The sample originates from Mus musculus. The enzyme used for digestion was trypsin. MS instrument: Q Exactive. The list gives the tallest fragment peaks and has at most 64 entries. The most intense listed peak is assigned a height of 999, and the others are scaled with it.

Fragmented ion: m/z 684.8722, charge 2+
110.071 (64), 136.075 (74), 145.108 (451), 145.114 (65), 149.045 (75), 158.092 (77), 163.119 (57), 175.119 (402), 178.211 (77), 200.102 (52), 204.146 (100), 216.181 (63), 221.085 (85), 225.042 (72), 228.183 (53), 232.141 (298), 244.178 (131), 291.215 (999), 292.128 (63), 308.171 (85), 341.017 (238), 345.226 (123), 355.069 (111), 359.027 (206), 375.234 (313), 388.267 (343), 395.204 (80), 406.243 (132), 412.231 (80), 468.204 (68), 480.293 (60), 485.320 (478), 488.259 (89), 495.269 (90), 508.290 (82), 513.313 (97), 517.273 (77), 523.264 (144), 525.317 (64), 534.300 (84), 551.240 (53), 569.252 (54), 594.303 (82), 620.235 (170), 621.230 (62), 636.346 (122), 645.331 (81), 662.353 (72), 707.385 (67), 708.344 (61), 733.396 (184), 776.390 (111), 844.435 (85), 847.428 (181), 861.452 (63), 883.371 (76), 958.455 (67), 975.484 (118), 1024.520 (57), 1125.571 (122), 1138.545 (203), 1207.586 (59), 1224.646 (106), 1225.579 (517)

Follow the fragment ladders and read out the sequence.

The precursor's neutral mass is 1367.730 Da, given m/z 684.8722 and charge 2+.

Series: y; read from: C-terminus; start: water plus a proton (19.018):
y1 291.215: +272.197 = K(+144.10)
y2 406.243: +115.028 = D
y3 534.300: +128.057 = Q
y4 662.353: +128.053 = Q
y5 733.396: +71.043 = A
y6 861.452: +128.056 = Q
y7 1024.520: +163.068 = Y
y8 1125.571: +101.051 = T
Delta (MH+ - last y): 243.17 = V with the terminal +144.10

b ions: N-terminus first, starting mass one proton (1.007):
b1 244.178: +243.171 = V with the terminal +144.10
b2 345.226: +101.048 = T
b3 508.290: +163.064 = Y
b4 636.346: +128.056 = Q
b5 707.385: +71.039 = A

Matched to (itraq4)-VTYQAQQDK(itraq4), 1367.729 Da calc.

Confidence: near certain
Peaks accounted for: imm. Y (136.075) | tag ion (145.108) | a1 (216.181) | b1 (244.178) | y1 (291.215) | b2 (345.226) | y2 (406.243) | a3 (480.293) | b3 (508.290) | y3-NH3 (517.273) | y3 (534.300) | b4 (636.346) | y4-NH3 (645.331) | y4 (662.353) | b5 (707.385) | y5 (733.396) | y6-NH3 (844.435) | y6 (861.452) | y7 (1024.520) | y8 (1125.571)